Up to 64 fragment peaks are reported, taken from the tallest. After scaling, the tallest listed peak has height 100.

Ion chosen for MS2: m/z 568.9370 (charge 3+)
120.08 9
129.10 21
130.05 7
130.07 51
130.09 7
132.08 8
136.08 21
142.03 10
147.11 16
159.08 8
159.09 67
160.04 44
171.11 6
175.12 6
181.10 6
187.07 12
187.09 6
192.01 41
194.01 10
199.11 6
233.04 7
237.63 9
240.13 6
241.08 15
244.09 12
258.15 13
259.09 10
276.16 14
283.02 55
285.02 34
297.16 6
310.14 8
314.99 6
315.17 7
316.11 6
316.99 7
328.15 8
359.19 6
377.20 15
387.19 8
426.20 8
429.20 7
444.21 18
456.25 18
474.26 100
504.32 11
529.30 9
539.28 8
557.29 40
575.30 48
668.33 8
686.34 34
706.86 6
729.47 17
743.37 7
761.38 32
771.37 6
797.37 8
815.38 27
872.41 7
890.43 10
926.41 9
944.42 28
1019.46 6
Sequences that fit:
  KGEELEEEWTPTEK | 99%
Molecular formula: C74H113N17O29; Calculated mass: 1703.7890 Da; Precursor error: +0.1 ppm; Intensity explained: 64%; Backbone bonds with an ion: 11 of 13; Protein: Adipocyte enhancer-binding protein 1 (AEBP1, Q8IUX7); Position in protein: 369-382; Neutral mass: 1703.789 Da; Residues whose order the peaks leave open: K1-E3
Marked peaks: 474.26 -> y4; 159.09 -> immonium W; 575.30 -> y5; 557.29 -> b5; 686.34 -> b6; 761.38 -> y6; 944.42 -> b8; 815.38 -> b7; 129.10 -> y1-H2O; 456.25 -> y4-H2O; 444.21 -> b4; 147.11 -> y1; 377.20 -> y3; 241.08 -> int EE-H2O; 276.16 -> y2; 258.15 -> y2-H2O; 187.07 -> int GE; 259.09 -> int EE; 890.43 -> y7; 926.41 -> b8-H2O; 237.63 -> y4²⁺; 529.30 -> a5; 328.15 -> int PTE; 426.20 -> b4-H2O; 310.14 -> int PTE-H2O; 797.37 -> b7-H2O; 668.33 -> b6-H2O; 159.08 -> int GE-CO; 539.28 -> b5-H2O; 315.17 -> b3; 743.37 -> y6-H2O; 429.20 -> int GEEL; 130.09 -> y1-NH3; 872.41 -> y7-H2O; 181.10 -> int TP-H2O; 297.16 -> b3-H2O; 171.11 -> int TP-CO; 1019.46 -> y8; 316.11 -> int GEE; 199.11 -> int TP; 359.19 -> y3-H2O

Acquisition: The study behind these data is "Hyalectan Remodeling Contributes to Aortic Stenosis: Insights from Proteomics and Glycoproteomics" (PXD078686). Species sampled: Homo sapiens. Conditions of this sample: material: aortic valve leaflet; extract: 4 M guanidine hydrochloride extract (core matrisome), deglycosylated. Digestion protease: trypsin. Acquired on Q Exactive HF with HCD.